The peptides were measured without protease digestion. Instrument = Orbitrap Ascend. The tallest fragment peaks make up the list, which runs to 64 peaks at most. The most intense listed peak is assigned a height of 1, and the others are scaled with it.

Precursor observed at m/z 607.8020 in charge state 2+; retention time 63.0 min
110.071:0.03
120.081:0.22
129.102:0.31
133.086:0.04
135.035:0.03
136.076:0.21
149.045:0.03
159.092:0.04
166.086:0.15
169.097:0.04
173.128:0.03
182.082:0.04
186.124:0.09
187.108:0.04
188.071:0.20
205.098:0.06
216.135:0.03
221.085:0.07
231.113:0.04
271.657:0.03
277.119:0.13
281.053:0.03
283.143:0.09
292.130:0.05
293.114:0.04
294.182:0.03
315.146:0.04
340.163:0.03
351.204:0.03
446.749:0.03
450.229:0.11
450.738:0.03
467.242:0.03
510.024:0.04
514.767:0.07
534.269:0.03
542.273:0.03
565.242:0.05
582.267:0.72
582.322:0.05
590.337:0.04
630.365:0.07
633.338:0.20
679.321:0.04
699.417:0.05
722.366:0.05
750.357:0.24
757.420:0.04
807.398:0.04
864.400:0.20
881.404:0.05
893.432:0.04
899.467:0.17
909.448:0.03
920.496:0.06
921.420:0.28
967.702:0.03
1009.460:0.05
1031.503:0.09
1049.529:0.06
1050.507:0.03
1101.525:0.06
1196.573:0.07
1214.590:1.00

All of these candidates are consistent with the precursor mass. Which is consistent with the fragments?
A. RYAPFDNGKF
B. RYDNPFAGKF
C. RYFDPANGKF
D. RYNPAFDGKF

C = RYFDPANGKF. b and y ions with a match: 7 for A, 6 for B, 11 for C and 6 for D.

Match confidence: 99%
Fragment annotation: 166.086 -> y1 | 294.182 -> y2 | 351.204 -> y3 | 633.338 -> y6 | 467.242 -> b3 | 582.267 -> b4 | 679.321 -> b5 | 340.163 -> b5²⁺ | 750.357 -> b6 | 864.400 -> b7 | 921.420 -> b8 | 565.242 -> b4-NH3 | 1031.503 -> b9-H2O | 722.366 -> a6 | 893.432 -> a8 | 1214.590 -> precursor | 169.097 -> internal PA | 186.124 -> internal GK | 283.143 -> internal PAN | 120.081 -> immonium F | 136.076 -> immonium Y